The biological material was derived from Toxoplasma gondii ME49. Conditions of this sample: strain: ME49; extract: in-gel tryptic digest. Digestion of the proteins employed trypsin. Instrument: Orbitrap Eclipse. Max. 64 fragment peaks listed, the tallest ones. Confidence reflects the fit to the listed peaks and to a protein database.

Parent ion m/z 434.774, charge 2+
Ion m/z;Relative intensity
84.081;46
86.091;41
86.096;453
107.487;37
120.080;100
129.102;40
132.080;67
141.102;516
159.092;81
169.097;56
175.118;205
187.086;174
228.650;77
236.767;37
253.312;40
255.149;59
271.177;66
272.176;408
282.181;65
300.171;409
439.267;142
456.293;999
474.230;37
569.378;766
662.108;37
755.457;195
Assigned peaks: 175.118 (y1), 456.293 (y4), 228.650 (y4++), 569.378 (y5), 755.457 (y6), 300.171 (b2), 271.177 (y2-NH3), 439.267 (y4-NH3), 272.176 (a2), 141.102 (internal PA-CO), 169.097 (internal PA), 282.181 (internal LPA), 86.096 (immonium L/I), 159.092 (immonium W)
Ranking:
  LWLPALR	98%
Modifications: none; Formula: C43H69N11O8; Calculated mass: 867.5331 Da; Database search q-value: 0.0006; Organism: Toxoplasma gondii; Precursor neutral mass: 867.533 Da; Residues the ladder does not order: P4-L6